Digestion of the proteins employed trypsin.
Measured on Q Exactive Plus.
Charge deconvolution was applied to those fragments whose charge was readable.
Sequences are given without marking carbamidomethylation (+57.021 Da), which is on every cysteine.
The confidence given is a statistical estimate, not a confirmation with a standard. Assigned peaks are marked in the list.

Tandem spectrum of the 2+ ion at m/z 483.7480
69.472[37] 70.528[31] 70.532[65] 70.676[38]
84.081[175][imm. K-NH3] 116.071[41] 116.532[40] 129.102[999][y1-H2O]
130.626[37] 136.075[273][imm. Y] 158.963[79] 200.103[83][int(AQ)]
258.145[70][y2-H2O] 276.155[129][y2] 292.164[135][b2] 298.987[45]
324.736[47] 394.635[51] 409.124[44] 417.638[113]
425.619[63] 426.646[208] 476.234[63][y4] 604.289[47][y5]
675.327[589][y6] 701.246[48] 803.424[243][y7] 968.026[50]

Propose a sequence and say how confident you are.
YKAQAEEK - 99%

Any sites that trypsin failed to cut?
missed=1; after K2.

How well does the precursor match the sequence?
Error in ppm: -0.4 (calculated m/z 483.7482).

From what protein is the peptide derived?
Periplasmic chaperone for outer membrane proteins Skp (SAMN05444388_108179, A0A1M5RKK8), residues 50 to 57; the same sequence is also encoded elsewhere (other genes: 1).